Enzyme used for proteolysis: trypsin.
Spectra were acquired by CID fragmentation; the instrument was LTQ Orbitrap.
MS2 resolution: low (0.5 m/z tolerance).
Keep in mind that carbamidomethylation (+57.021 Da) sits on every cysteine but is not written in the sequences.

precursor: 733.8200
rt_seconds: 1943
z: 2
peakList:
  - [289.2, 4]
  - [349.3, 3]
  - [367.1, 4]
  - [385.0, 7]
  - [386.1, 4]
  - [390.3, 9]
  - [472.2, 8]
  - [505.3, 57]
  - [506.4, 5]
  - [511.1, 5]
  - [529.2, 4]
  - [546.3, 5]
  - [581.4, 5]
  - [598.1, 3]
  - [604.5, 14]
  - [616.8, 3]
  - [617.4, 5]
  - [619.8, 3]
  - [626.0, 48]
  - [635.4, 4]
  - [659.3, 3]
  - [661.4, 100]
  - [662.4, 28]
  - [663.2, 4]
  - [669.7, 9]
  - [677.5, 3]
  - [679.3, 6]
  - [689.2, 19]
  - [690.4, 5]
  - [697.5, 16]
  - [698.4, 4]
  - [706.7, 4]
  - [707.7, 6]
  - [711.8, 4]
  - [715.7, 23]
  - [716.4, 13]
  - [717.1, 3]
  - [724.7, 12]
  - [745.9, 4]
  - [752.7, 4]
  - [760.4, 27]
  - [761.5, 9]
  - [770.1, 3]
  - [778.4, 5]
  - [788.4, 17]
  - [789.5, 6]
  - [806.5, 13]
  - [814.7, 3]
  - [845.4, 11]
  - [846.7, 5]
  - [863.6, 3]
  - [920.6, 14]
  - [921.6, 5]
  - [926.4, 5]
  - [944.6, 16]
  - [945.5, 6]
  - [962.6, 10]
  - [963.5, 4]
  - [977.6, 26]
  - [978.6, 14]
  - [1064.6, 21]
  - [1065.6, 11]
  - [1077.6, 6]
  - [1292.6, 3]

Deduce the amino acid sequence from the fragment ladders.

The neutral mass calculated from the precursor m/z 733.8200 and charge 2+ is 1465.625 Da.

y series read C-terminus first; origin at water plus a proton (19.018):
y2 289.2: +270.2 = tentatively N + R, order unknown
y3 390.3: +101.1 = T
y4 505.3: +115.0 = D
y5 604.5: +99.2 = V
y6 661.4: +56.9 = G
y7 760.4: +99.0 = V
y8 920.6: +160.2 = C(+57.02)
y9 977.6: +57.0 = G
y10 1064.6: +87.0 = S
From the last y ion to the whole peptide (MH+): 402.0 = a stretch that the mass alone does not identify

b ladder from the N-terminus, baseline proton = 1.007:
b(n) 806.5: +805.5 = a stretch that the mass alone does not identify
b(n) 863.6: +57.1 = G
b(n) 962.6: +99.0 = V
b(n) 1077.6: +115.0 = D
b(n) 1292.6: +215.0 = tentatively K/Q + S, or N + T, order unknown
From the last b ion to the whole peptide (MH+ - H2O): 156.0 = R

Across the two ladders, b 1292.6 to the complement of y 289.2: 114.2 = N

The steps fix <gap 402.0>SGCVGVDTNR, where a mass stands for residues that they leave open.

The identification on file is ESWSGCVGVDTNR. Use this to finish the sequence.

- ESW: calculated 402.154, observed 402.0
Peptide mass: 1465.626 Da (calculated).

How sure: firm
Assignments:
* 661.4 = y6
* 505.3 = y4
* 626.0 = y11++
* 662.4 = y6 iso1
* 760.4 = y7
* 977.6 = y9
* 1064.6 = y10
* 689.2 = b6-H2O
* 788.4 = b7-H2O
* 944.6 = b9-H2O
* 978.6 = y9 iso1
* 604.5 = y5
* 920.6 = y8
* 806.5 = b7
* 724.7 = p-H2O++
* 1065.6 = y10 iso1
* 845.4 = b8-H2O
* 962.6 = b9
* 761.5 = y7 iso1
* 669.7 = y12++
* 390.3 = y3
* 472.2 = b4-H2O
* 945.5 = b9-H2O iso1
* 1077.6 = b10
* 789.5 = b7-H2O iso1
* 690.4 = b6-H2O iso1
* 506.4 = y4 iso1
* 921.6 = y8 iso1
* 778.4 = a7
* 963.5 = b9 iso1
* 289.2 = y2
* 529.2 = b5-H2O
* 863.6 = b8
* 1292.6 = b12